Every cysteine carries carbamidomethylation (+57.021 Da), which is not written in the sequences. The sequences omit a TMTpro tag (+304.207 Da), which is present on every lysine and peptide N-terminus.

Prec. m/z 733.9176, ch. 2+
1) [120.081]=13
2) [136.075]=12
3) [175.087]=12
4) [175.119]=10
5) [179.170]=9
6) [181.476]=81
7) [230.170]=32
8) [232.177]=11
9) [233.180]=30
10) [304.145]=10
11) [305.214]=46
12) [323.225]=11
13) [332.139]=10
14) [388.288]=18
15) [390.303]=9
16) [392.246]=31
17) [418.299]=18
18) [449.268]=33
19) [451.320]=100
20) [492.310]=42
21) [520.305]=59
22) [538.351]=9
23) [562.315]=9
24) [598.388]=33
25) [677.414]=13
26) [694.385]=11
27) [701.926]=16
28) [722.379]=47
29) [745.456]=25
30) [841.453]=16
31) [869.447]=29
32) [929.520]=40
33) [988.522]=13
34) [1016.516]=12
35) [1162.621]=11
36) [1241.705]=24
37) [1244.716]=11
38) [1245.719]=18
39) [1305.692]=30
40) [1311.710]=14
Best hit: SGAWYFK
Estimated confidence: 40%
Runners-up: SGAWFYK - 35%
The order of two neighbouring residues is in doubt.
Fragment ions (first sequence):
1) [120.081]=13 [immonium F]
2) [136.075]=12 [immonium Y]
3) [175.087]=12 [none]
4) [175.119]=10 [none]
5) [179.170]=9 [none]
6) [181.476]=81 [none]
7) [230.170]=32 [none]
8) [232.177]=11 [none]
9) [233.180]=30 [none]
10) [304.145]=10 [none]
11) [305.214]=46 [intact tag]
12) [323.225]=11 [none]
13) [332.139]=10 [none]
14) [388.288]=18 [none]
15) [390.303]=9 [none]
16) [392.246]=31 [b1]
17) [418.299]=18 [none]
18) [449.268]=33 [b2]
19) [451.320]=100 [y1]
20) [492.310]=42 [a3]
21) [520.305]=59 [b3]
22) [538.351]=9 [none]
23) [562.315]=9 [none]
24) [598.388]=33 [y2]
25) [677.414]=13 [none]
26) [694.385]=11 [none]
27) [701.926]=16 [none]
28) [722.379]=47 [none]
29) [745.456]=25 [none]
30) [841.453]=16 [a5]
31) [869.447]=29 [b5]
32) [929.520]=40 [y4-H2O]
33) [988.522]=13 [a6]
34) [1016.516]=12 [b6]
35) [1162.621]=11 [none]
36) [1241.705]=24 [none]
37) [1244.716]=11 [none]
38) [1245.719]=18 [none]
39) [1305.692]=30 [none]
40) [1311.710]=14 [none]

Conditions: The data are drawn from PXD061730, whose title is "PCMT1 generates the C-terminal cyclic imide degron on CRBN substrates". The study covers Homo sapiens and Mus musculus. Peptides were produced with trypsin as the protease. Peptides were fragmented with HCD and the spectra were recorded on Orbitrap Eclipse.